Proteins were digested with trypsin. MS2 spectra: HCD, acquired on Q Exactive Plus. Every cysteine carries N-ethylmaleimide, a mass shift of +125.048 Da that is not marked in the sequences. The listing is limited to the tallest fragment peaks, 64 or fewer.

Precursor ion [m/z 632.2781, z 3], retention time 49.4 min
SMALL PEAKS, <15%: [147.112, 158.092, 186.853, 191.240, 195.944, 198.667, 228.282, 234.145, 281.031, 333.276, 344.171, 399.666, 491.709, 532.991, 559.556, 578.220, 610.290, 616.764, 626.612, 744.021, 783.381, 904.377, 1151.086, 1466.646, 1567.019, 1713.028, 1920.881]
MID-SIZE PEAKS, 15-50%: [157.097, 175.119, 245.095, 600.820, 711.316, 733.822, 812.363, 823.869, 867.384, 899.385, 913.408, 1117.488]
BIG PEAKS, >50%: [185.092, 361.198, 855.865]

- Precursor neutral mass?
  1893.812 Da, which is the difference m/z − 1.00728 multiplied by 3.

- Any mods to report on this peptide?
  Yes. To be listed: oxidation on M4.

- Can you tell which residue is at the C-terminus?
  Lysine (K).

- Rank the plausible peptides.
  PSPM[Oxidation]PHDGFTTSESSSSK
How sure: high, 98%
Other possibilities: n/a

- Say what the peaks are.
  855.865,y16^2
185.092,b2
157.097,a2
733.822,y14^2
245.095,internal PM[Oxidation]
812.363,y8
913.408,y9
867.384,y17-CH4SO^2
899.385,y17^2
823.869,y16-CH4SO^2
711.316,y7
1117.488,y11
147.112,y1
234.145,y2
1466.646,y14
616.764,y12^2
491.709,b9^2

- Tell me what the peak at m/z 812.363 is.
  The peak at m/z 812.363 belongs to y8, i.e. the last 8 residues (TSESSSSK), charge 1+.